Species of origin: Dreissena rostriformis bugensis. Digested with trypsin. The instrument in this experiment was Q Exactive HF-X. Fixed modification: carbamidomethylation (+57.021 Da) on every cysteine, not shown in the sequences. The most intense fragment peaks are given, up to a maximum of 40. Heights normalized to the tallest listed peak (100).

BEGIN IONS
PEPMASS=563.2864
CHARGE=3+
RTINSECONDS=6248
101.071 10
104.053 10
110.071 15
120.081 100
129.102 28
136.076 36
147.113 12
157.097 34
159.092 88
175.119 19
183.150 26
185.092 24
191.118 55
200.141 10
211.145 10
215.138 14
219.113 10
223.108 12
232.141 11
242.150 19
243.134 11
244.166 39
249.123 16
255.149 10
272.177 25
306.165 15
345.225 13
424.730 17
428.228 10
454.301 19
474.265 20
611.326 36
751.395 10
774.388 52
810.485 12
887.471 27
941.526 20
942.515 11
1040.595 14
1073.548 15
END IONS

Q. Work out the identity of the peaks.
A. 110.071 is immonium H | 136.076 is immonium Y | 157.097 is a2 | 159.092 is immonium W | 175.119 is y1 | 183.150 is PL-CO internal | 185.092 is b2 | 211.145 is PL internal | 215.138 is LE-CO internal | 232.141 is y2 | 243.134 is LE internal | 306.165 is y5++ | 345.225 is y3 | 474.265 is y4 | 611.326 is y5 | 774.388 is y6 | 887.471 is y7 | 1073.548 is y8

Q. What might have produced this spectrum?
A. SPLESTWLYHEIGR - 99%

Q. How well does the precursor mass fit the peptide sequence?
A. Calculated m/z: 563.2861; error: +0.5 ppm.